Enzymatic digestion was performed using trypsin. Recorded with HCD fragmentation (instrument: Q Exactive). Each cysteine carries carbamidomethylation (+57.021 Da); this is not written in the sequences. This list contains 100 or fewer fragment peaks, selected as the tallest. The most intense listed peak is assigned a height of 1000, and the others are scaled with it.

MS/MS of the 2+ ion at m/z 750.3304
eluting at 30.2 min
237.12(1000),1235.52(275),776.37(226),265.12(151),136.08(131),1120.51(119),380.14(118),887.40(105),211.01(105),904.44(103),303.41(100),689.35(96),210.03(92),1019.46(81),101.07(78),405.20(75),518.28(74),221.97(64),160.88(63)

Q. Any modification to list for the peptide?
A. No, nothing to report.

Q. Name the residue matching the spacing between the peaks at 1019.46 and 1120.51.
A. The spacing of 101.05 matches threonine (T), whose residue mass is 101.05.

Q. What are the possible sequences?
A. {"TYDTDQSGNIEEK": 0.99}

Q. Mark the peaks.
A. 405.20 y3, 518.28 y4, 689.35 y6, 776.37 y7, 904.44 y8, 1019.46 y9, 1120.51 y10, 1235.52 y11, 265.12 b2, 380.14 b3, 887.40 y8-NH3, 237.12 a2, 101.07 imm Q, 136.08 imm Y

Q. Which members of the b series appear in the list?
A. b2 and b3.

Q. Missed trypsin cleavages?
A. No.